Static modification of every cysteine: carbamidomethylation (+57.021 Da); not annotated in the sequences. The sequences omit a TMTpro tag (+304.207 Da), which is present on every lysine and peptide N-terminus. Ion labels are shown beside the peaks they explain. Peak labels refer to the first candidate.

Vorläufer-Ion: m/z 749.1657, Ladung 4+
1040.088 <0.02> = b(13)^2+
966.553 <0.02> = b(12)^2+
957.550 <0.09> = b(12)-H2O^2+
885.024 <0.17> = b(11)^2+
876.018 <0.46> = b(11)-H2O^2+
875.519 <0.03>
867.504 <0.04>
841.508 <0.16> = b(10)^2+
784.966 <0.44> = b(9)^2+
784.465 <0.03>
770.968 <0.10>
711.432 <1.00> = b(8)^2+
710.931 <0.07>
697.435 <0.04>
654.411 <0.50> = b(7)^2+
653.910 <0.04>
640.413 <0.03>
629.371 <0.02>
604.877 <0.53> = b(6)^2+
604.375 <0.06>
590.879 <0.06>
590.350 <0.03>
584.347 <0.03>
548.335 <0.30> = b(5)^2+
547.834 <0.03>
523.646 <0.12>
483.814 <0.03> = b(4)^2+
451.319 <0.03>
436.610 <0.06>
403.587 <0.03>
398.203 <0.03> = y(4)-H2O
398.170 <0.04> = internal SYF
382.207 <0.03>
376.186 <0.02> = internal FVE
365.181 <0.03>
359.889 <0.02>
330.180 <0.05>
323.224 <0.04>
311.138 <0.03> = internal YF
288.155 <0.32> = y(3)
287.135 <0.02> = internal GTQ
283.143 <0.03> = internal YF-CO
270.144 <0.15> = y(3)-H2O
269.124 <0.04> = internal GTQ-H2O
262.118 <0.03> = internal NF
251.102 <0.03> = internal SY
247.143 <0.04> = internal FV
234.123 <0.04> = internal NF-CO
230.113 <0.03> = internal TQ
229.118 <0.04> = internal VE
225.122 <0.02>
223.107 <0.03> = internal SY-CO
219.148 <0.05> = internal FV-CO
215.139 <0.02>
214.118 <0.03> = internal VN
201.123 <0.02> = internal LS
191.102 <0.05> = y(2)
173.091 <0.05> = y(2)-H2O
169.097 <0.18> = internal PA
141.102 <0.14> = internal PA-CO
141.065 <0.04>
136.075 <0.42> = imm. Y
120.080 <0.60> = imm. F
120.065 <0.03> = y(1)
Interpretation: KAGTELVNFLSYFVELGTQPAT
Confidence in the match: 99%
Intensity explained: 85% | Bond coverage: 13 of 21 | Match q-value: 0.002 | Protein's organism: Homo sapiens | Neutral mass: 2992.634 Da | Peptide ends: one end was not made by the enzyme | Residues the ladder does not order: K1-T4, V14-Q19

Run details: The sample was taken from Homo sapiens. Digestion of the proteins employed trypsin. The instrument was Orbitrap Exploris 480, and the fragmentation method was HCD.